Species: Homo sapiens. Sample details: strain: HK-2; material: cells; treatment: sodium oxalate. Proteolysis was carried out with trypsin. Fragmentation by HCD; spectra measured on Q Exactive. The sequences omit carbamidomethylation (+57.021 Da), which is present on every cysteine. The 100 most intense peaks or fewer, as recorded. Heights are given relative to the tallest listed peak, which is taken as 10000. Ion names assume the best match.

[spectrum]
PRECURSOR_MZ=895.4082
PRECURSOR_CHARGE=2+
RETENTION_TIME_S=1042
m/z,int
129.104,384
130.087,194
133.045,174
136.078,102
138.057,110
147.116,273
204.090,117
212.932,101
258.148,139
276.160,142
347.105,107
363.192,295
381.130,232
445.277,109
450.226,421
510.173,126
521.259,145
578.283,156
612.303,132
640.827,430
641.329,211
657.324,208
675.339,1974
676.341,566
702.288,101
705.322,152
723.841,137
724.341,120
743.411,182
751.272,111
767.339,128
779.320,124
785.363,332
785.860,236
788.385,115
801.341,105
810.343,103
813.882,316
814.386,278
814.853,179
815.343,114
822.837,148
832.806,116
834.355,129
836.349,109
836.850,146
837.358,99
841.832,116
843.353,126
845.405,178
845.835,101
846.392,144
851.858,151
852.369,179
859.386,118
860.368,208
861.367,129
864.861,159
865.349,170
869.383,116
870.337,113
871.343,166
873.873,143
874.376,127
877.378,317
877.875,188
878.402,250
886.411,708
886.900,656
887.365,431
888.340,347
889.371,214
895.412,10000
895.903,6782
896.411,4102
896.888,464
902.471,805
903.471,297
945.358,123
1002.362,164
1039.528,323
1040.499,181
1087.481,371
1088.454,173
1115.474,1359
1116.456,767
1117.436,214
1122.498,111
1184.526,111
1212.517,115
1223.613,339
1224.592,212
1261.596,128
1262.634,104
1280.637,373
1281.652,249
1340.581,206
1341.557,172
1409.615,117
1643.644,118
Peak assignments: 147.12 -> y1 +K, 276.16 -> y2 +E, 363.19 -> y3 +S, 450.23 -> y4 +S, 521.26 -> y5 +A, 578.28 -> y6 +G, 675.34 -> y7 +P, 902.47 -> y10 +GGL, 1039.53 -> y11 +H, 1223.61 -> y13 +PS, 612.30 -> y13(2+), 1280.64 -> y14 +G, 640.83 -> y14(2+), 785.36 -> y16(2+) +CE, 813.88 -> y17(2+) +G, 381.13 -> b3 +YGC, 510.17 -> b4 +E, 751.27 -> b7 +GPS, 888.34 -> b8 +H, 945.36 -> b9 +G, 1002.36 -> b10 +G, 1115.47 -> b11 +L, 1212.52 -> b12 +P, 1340.58 -> b14 +GA, 129.10 -> y1-H2O, 130.09 -> y1-NH3, 258.15 -> y2-H2O, 657.32 -> y7-H2O, 1262.63 -> y14-H2O, 870.34 -> b8-H2O, 1409.62 -> b15-H2O, 1184.53 -> a12, 886.41 -> prec-H2O(2+), 886.90 -> prec-NH3(2+), 347.11 -> internal-GCE, 133.05 -> imm. C(cam), 136.08 -> imm. Y, 641.33 -> y14(2+) isotope, 676.34 -> y7 isotope, 785.86 -> y16(2+) isotope, 814.39 -> y17(2+) isotope, 903.47 -> y10 isotope, 1281.65 -> y14 isotope
Candidate peptides:
#1 YGCEGPSHGGLPGASSEK, near certain, 99%
Mods: only the fixed ones | Elemental formula: C74H112N22O28S | Calculated monoisotopic mass: 1788.7737 Da | Intensity explained: 32% | Bonds covered: 16 of 17 | Protein match: Nuclear factor NF-kappa-B p100 subunit (NFKB2, Q00653) | Position in protein: 55-72 | Species: Homo sapiens | Neutral mass: 1788.802 Da | Stretches of unproven order: P6-S7